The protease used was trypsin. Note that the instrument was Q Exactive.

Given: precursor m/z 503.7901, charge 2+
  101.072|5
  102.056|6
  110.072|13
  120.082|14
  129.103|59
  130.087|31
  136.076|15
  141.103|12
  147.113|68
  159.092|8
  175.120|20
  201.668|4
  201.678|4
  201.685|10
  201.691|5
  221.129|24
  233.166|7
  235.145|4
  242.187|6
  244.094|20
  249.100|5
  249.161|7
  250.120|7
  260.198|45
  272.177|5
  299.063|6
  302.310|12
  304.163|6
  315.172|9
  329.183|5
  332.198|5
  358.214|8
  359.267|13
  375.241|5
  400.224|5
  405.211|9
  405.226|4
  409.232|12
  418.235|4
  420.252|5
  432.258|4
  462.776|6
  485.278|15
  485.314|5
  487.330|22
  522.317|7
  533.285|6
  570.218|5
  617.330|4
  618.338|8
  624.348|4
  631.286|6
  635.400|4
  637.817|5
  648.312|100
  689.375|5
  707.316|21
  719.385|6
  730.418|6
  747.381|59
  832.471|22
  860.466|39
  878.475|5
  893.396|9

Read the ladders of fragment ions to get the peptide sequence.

At charge 2+, a precursor m/z of 503.7901 gives a neutral mass of 1005.566 Da.

y series from the C-terminal end, starting value H2O + H+ (19.018):
y1 147.113: +128.095 = K
y2 260.198: +113.085 = L/I
y3 359.267: +99.069 = V
Between the last y ion and the whole peptide (MH+): 647.31 = a gap (residues unknown)

b fragments, read from the N-terminus, starting with one proton (1.007):
b ion 405.226: +404.219 = a gap (residues unknown)
b ion 533.285: +128.059 = Q
b ion 648.312: +115.027 = D
b ion 747.381: +99.069 = V
b ion 860.466: +113.085 = L/I
Step from the last b ion to MH+ less water: 128.10 = K

These steps get as far as <404.219>QDVLK, leaving the gaps open. L is written for L/I.

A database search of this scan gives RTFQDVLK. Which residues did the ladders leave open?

RTF weighs 404.217, for the gap of 404.219.
The whole peptide comes to 1005.561 Da, against 1005.566 measured.

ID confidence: 0.99
Peaks accounted for: 101.072 Imm-Q; 120.082 Imm-F; 129.103 y1-H2O; 130.087 y1-NH3; 147.113 y1; 242.187 y2-H2O; 244.094 QD internal; 260.198 y2; 359.267 y3; 405.226 b3; 533.285 b4; 631.286 b5-NH3; 648.312 b5; 719.385 a6; 747.381 b6; 832.471 a7; 860.466 b7